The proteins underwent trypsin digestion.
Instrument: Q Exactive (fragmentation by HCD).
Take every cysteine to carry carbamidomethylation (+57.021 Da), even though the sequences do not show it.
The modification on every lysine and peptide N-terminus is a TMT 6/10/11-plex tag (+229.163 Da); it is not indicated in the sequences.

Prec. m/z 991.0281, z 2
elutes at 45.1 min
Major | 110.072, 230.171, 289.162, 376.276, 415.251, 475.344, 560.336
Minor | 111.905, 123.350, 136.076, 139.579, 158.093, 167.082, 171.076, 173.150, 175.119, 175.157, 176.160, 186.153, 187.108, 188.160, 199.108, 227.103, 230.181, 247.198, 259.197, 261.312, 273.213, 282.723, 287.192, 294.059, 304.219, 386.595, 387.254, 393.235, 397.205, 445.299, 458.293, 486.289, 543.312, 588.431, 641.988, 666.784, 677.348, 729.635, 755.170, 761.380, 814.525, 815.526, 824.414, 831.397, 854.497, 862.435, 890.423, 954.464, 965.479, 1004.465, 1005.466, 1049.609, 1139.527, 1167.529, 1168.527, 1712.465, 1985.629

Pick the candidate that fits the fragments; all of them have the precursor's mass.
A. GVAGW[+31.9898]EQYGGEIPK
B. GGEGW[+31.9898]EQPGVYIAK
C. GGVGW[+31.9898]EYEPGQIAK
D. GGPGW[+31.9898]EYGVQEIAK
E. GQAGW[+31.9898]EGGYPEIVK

The peptide is GQAGW[+31.9898]EGGYPEIVK (E).

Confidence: probable
Peak assignments: 230.17 [whole tag] | 376.28 [y1] | 415.25 [b2] | 475.34 [y2] | 815.53 [y5 13C] | 814.53 [y5] | 136.08 [Imm-Y] | 486.29 [b3] | 1139.53 [a9] | 761.38 [b5] | 387.25 [a2] | 287.19 [b1] | 1005.47 [b8 13C] | 1004.47 [b8] | 588.43 [y3] | 1167.53 [b9] | 458.29 [a3] | 890.42 [b6] | 259.20 [a1] | 543.31 [b4]